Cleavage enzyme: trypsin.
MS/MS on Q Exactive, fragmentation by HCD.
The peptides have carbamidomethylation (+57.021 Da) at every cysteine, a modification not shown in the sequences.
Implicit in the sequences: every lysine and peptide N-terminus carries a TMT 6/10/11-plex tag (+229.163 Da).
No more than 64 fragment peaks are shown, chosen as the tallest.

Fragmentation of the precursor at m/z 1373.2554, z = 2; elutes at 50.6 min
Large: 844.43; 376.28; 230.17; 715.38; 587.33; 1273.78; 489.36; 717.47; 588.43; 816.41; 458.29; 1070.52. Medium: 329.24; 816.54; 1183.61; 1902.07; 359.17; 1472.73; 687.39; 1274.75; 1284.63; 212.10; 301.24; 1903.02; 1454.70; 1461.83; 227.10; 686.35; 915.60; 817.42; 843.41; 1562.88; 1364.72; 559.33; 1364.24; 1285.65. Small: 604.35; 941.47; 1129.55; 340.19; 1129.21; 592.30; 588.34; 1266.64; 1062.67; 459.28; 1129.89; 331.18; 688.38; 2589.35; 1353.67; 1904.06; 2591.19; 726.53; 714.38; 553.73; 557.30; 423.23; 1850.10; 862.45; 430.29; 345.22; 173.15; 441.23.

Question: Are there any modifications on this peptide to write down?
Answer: No reportable modification.

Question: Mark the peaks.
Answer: 212.10 = int(PN), 227.10 = int(EP), 230.17 = intact tag, 301.24 = a1, 329.24 = b1, 340.19 = int(PEL), 359.17 = int(PNF), 376.28 = y1, 430.29 = a2, 458.29 = b2, 489.36 = y2, 557.30 = int(PNFVV), 559.33 = a3, 587.33 = b3, 588.43 = y3, 715.38 = b4, 717.47 = y4, 816.54 = y5, 844.43 = b5, 915.60 = y6, 941.47 = b6, 1062.67 = y7, 1070.52 = b7, 1183.61 = b8, 1266.64 = b9-H2O, 1273.78 = y9, 1353.67 = b10-H2O, 1364.24 = p-H2O++, 1364.72 = p-NH3++, 1472.73 = b11, 1902.07 = y15

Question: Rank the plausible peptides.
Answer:
1. VEEQEPELTSTPNFVVEVIK 99%

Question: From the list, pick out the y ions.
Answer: y1, y2, y3, y4, y5, y6, y7, y9 and y15.

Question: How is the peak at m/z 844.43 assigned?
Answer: The peak at m/z 844.43 belongs to b5, i.e. the first 5 residues (VEEQE), charge 1+.